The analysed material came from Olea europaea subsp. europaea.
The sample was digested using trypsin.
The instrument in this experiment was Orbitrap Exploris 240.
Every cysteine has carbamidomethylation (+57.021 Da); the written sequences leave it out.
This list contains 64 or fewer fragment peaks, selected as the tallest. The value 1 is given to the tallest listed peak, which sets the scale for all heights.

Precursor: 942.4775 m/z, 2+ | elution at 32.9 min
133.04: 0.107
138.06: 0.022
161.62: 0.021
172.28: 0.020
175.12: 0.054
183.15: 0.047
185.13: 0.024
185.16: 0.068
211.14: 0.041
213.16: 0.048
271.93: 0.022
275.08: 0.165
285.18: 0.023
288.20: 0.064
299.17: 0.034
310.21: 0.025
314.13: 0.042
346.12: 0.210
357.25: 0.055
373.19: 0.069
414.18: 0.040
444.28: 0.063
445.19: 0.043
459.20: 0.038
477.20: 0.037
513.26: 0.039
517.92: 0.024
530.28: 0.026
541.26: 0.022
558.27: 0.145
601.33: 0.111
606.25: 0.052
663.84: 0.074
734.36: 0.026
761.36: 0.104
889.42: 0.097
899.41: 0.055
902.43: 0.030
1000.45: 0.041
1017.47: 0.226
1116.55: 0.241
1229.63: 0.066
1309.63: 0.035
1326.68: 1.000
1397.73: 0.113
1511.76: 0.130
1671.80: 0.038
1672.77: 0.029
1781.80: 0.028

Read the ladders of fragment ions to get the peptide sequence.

Precursor (2+) at m/z 942.4775: neutral mass 1882.940 Da.

Stepping through the y ions from the C-terminus, beginning from water plus a proton (19.018):
y1 175.12: +156.10 = R
y2 288.20: +113.08 = L/I
y(n) 601.33: +313.13 = an unread stretch
y(n) 761.36: +160.03 = C(+57.02)
y(n) 889.42: +128.06 = Q
y(n) 1017.47: +128.05 = Q
y(n) 1116.55: +99.08 = V
y(n) 1229.63: +113.08 = L/I
y(n) 1326.68: +97.05 = P
y(n) 1397.73: +71.05 = A
y(n) 1511.76: +114.03 = N
y(n) 1671.80: +160.04 = C(+57.02)
Interval from the last y ion to the full peptide (MH+): 212.15 = a gap (could be L/I + V, in either order)

b ladder as read from the N-terminus, with a proton (1.007) as the base:
b2 213.16: +212.15 = a gap (could be L/I + V, in either order)
b3 373.19: +160.03 = C(+57.02)
b5 558.27: +185.08 = a gap (could be A + N, or G + Q, in either order)

Sequence with mass gaps: <212.15>CNAPLVQQC<313.13>LR. Any L could be I.

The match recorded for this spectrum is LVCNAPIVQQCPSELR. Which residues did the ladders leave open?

Gap 212.15 -> LV (212.152)
Gap 313.13 -> PSE (313.127)
Whole peptide: calculated 1882.939 Da, measured 1882.940.

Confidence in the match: 99%
Peak assignments:
1326.68 → y11
1116.55 → y9
1017.47 → y8
346.12 → CNA internal
275.08 → CN internal
558.27 → b5
1511.76 → y13
1397.73 → y12
601.33 → y5
133.04 → imm C(cam)
761.36 → y6
889.42 → y7
663.84 → y11(2+)
373.19 → b3
185.16 → a2
1229.63 → y10
288.20 → y2
175.12 → y1
213.16 → b2
183.15 → PI-CO internal
445.19 → VCNA internal
314.13 → PSE internal
211.14 → PI internal
1000.45 → y8-NH3
1671.80 → y14
310.21 → PIV internal